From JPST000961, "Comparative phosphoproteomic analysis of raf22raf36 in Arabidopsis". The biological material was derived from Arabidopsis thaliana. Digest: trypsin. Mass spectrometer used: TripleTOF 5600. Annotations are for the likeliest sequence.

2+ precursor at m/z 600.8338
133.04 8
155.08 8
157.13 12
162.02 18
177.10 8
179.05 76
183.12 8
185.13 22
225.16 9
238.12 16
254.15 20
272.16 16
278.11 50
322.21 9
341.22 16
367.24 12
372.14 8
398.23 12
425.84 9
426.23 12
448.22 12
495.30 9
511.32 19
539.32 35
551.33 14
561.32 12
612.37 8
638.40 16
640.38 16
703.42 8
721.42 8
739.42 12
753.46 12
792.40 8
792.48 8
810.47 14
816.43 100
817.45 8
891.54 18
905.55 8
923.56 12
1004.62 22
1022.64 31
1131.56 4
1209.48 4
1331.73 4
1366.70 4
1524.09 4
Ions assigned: 179.05: y1 | 278.11: y2 | 448.22: y4 | 816.43: y8 | 185.13: b2 | 272.16: b3 | 753.46: b8 | 810.47: b9 | 923.56: b10 | 1022.64: b11 | 254.15: b3-H2O | 792.48: b9-H2O | 905.55: b10-H2O | 1004.62: b11-H2O | 157.13: a2 | 341.22: GLGI internal | 426.23: PTGLG internal | 539.32: PTGLGI internal
Ranking:
1. ALSLPTGLGIVC(cam) (99%)
Modified residues: carbamidomethylation on C12
Monoisotopic mass: 1199.6584 Da
Bonds covered: 7 of 11
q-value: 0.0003
Source protein: Serine--glyoxylate aminotransferase (AGT1, Q56YA5)
Location: 202-213
Taxon: Arabidopsis thaliana
Neutral mass: 1199.653 Da
Peptide ends: one end was not made by the enzyme
Order taken from the database: A1-L2, P5-L8